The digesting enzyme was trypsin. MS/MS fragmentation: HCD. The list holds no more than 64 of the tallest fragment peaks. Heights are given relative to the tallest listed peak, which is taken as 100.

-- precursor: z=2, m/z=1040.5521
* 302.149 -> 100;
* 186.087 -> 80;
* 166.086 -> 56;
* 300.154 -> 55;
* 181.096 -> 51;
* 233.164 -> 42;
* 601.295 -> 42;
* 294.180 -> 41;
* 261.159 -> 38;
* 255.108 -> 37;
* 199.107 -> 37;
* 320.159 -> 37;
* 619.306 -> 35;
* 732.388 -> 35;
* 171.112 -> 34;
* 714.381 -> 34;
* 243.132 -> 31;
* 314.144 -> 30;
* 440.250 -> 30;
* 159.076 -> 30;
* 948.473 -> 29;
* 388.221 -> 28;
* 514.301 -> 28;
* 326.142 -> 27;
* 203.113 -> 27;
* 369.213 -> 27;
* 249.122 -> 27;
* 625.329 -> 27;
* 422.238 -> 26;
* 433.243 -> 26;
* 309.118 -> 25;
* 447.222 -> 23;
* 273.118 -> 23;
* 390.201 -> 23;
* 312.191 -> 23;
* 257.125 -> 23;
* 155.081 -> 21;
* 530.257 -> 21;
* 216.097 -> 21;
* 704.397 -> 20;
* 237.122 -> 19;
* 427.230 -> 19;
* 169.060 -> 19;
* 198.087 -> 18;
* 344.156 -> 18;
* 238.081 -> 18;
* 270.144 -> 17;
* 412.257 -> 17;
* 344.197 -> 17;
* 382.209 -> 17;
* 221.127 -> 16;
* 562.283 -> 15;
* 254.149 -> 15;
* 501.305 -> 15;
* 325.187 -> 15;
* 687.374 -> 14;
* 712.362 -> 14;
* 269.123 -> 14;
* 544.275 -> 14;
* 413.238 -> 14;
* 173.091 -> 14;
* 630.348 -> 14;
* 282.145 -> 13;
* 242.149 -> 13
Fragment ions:
y1 +F: 166.086
y2 +A: 237.122
y10: 948.473
b2 +AT: 173.091
b3 +F: 320.159
b4 +L: 433.243
b5 +E: 562.283
b6 +G: 619.306
b7 +I: 732.388
b2-H2O: 155.081
b3-H2O: 302.149
b5-H2O: 544.275
b6-H2O: 601.295
b7-H2O: 714.381
a7: 704.397
internal GAG: 186.087
internal LGA: 242.149
internal GQS-H2O: 255.108
internal AGQ: 257.125
internal GQS: 273.118
internal LEG-H2O: 282.145
internal LPT-H2O: 294.180
internal LEG: 300.154
internal LPT: 312.191
internal GAGQ: 314.144
internal AGQS: 344.156
internal PTLG: 369.213
internal FLE: 390.201
internal LEGI: 413.238
internal PTLGA: 440.250
internal FLEG: 447.222
ID: ATFLEGIISSLPTLGAGQSAF, fairly high
Monoisotopic mass: 2079.0888 Da | Bonds covered: 9 of 20 | Neutral mass: 2079.090 Da | Residues whose order the peaks leave open: A1-T2, I8-L11, P12-S19